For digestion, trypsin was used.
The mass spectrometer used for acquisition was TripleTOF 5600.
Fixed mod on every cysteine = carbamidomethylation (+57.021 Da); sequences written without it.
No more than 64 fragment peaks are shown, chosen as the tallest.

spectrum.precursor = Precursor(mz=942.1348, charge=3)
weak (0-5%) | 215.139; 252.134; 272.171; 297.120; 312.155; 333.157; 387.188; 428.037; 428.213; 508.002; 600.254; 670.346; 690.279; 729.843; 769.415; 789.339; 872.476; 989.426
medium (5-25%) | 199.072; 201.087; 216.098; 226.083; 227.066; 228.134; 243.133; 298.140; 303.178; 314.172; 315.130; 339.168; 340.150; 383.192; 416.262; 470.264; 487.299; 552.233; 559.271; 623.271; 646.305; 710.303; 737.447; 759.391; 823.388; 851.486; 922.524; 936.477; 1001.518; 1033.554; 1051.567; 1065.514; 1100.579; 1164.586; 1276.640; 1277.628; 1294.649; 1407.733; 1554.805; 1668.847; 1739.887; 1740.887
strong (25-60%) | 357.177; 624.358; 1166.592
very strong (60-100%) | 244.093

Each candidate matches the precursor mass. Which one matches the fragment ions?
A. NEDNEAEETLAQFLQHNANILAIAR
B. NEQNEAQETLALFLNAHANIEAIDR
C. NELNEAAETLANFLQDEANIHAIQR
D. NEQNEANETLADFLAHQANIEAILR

C

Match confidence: 0.99
What each peak is: 244.09 [b(2)] | 357.18 [b(3)] | 624.36 [y(5)] | 1166.59 [y(10)] | 487.30 [y(4)] | 1294.65 [y(11)] | 1407.73 [y(12)] | 216.10 [a(2)] | 1051.57 [y(9)] | 226.08 [b(2)-H2O] | 922.52 [y(8)] | 1277.63 [y(11)-NH3] | 227.07 [b(2)-NH3] | 1668.85 [y(14)] | 416.26 [y(3)] | 315.13 [internal NEA] | 1740.89 [y(15) isotope] | 851.49 [y(7)] | 303.18 [y(2)] | 737.45 [y(6)] | 1739.89 [y(15)] | 1554.81 [y(13)] | 339.17 [b(3)-H2O] | 340.15 [b(3)-NH3] | 243.13 [internal EL] | 201.09 [internal EA] | 1033.55 [y(9)-H2O] | 228.13 [internal LN] | 1276.64 [y(11)-H2O] | 297.12 [internal NEA-H2O] | 333.16 [internal ANF] | 428.21 [internal LNEA] | 215.14 [internal TL]